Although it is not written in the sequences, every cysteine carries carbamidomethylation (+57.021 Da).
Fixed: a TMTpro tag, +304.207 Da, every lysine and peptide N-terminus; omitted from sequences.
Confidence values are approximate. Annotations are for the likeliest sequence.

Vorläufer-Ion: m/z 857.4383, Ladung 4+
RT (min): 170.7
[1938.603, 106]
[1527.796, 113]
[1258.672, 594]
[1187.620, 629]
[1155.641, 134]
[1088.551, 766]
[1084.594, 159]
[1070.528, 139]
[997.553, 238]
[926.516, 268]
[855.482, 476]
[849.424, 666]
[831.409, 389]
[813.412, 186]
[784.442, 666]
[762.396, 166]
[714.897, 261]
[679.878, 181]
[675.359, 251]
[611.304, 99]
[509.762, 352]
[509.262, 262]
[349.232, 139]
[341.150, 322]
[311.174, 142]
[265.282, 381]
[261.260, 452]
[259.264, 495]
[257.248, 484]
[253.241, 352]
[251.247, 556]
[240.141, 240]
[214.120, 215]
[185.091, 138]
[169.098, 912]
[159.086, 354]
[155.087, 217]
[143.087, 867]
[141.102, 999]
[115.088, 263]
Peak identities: 784.442: y7; 855.482: y8; 926.516: y9; 997.553: y10; 1084.594: y11; 1155.641: y12; 675.359: b4; 762.396: b5; 849.424: b6; 1088.551: b9; 1187.620: b10; 1258.672: b11; 831.409: b6-H2O; 1070.528: b9-H2O; 214.120: internal AAA
Call: SPGESSPAAVAVAAAAAAAGCEAASAAAPAAALWR
Match confidence: 90%
PTMs: only the fixed ones | Chemical formula: C141[13C]7H237N41[15N]2O48S | Calculated monoisotopic mass: 3425.7322 Da | Error: -2.4 ppm | Intensity explained: 39% | Bond coverage: 12 of 34 | Order taken from the database: S1-E4, P7-A9, V12-A23, P29-R35

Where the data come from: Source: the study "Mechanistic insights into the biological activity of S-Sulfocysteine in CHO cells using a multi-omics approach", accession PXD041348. The sample was obtained from Cricetulus griseus. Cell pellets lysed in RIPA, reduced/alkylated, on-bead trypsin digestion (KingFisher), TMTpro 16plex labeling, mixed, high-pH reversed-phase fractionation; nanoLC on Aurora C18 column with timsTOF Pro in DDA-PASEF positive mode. Sample conditions: run type: fraction series; strain: CHO-K1 GS; material: cells; extract: tryptic peptides, high pH reversed-phase fraction; fraction: fraction 4. The protease here was trypsin. The experiment used timsTOF Pro as its mass spectrometer.